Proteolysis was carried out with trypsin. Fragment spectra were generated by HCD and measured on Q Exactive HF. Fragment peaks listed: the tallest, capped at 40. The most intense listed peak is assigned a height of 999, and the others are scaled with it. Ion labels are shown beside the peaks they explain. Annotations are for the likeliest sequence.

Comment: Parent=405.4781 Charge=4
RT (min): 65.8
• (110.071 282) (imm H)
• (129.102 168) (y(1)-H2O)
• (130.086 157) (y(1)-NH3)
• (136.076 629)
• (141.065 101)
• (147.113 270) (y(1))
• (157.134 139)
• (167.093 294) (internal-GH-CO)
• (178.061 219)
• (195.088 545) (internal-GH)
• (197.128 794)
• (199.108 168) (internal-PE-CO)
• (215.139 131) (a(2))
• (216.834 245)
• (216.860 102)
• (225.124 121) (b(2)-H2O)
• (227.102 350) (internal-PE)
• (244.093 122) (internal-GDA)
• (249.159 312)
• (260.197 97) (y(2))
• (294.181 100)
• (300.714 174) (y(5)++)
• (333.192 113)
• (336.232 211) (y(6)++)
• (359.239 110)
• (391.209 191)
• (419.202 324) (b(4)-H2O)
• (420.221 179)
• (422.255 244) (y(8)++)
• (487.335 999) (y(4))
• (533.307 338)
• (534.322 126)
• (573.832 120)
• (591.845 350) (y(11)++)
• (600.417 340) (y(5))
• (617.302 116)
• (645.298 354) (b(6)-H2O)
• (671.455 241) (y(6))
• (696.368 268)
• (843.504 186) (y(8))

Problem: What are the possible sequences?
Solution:
  ELGHPEIGDAIARLK | firm

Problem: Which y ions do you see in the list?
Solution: y1, y2, y4, y5, y6, y8 and y11.